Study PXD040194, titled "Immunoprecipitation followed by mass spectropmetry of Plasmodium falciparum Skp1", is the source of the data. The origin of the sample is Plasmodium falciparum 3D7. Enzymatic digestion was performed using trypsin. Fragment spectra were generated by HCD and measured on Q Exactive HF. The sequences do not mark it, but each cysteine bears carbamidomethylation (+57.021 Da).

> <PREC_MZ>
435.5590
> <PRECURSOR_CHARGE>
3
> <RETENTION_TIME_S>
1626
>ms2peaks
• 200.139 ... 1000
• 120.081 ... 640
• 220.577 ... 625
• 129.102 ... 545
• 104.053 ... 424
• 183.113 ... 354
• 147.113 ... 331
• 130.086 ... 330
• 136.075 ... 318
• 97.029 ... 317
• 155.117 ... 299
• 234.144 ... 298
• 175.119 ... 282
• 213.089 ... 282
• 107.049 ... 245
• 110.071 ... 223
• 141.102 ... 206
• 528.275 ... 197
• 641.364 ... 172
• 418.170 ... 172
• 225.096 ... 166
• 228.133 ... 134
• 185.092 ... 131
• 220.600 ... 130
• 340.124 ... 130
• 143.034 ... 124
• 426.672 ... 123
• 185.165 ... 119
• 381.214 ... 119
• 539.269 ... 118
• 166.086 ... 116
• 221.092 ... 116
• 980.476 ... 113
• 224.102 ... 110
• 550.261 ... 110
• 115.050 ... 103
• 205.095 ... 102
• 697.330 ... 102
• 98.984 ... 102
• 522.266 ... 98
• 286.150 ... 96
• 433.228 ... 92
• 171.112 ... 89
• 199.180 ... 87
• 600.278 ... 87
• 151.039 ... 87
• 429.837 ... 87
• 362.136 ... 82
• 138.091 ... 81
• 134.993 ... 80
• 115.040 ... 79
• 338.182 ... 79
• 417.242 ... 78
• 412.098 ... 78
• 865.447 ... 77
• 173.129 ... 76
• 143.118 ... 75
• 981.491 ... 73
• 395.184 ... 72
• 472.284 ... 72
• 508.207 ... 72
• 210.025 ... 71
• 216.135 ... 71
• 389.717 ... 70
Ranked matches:
1. NLPDSHLFFSK, confident, 99%
Formula: C61H89N15O17
Calculated monoisotopic mass: 1303.6561 Da
Intensity explained: 43%
Cleavages seen: 9 of 10
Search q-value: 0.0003
Residues the ladder does not order: N1-L2
Assigned peaks: 110.071: imm(H); 120.081: imm(F); 129.102: y1-H2O; 130.086: y1-NH3; 147.113: y1; 200.139: a2; 216.135: y2-H2O; 228.133: b2; 234.144: y2; 338.182: int(SHL); 340.124: int(DSH); 381.214: y3; 389.717: y6 2+; 433.228: y7 2+; 528.275: y4; 539.269: y9 2+; 550.261: int(PDSHL); 641.364: y5; 697.330: int(PDSHLF); 865.447: y7; 980.476: y8